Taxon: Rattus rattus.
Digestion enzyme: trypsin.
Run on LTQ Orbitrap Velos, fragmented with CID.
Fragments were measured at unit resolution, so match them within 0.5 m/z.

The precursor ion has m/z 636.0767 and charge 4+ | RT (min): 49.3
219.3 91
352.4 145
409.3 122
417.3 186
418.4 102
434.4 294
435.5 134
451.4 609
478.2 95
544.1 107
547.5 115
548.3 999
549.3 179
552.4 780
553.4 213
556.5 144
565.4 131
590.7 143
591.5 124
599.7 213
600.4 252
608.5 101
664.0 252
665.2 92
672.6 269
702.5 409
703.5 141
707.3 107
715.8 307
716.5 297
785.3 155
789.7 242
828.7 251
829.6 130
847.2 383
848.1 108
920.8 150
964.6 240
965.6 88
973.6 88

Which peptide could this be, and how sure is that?
- [iTRAQ8plex]-ENPGFDFSGAEISGNYTK[iTRAQ8plex] - 90%

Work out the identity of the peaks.
451.4: y1, 552.4: y2, 973.6: y6, 544.1: y7++, 608.5: y8++, 672.6: y10++, 789.7: y12++, 847.2: y13++, 920.8: y14++, 434.4: b1, 548.3: b2, 702.5: b4, 964.6: b6, 785.3: b12++, 828.7: b13++, 715.8: y11++ or y3, 549.3: b2 isotope, 553.4: y2 isotope, 703.5: b4 isotope, 965.6: b6 isotope

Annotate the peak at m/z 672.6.
The peak at m/z 672.6 is the ion y10++, which here means the last 10 residues (GAEISGNYTK), charge 2+.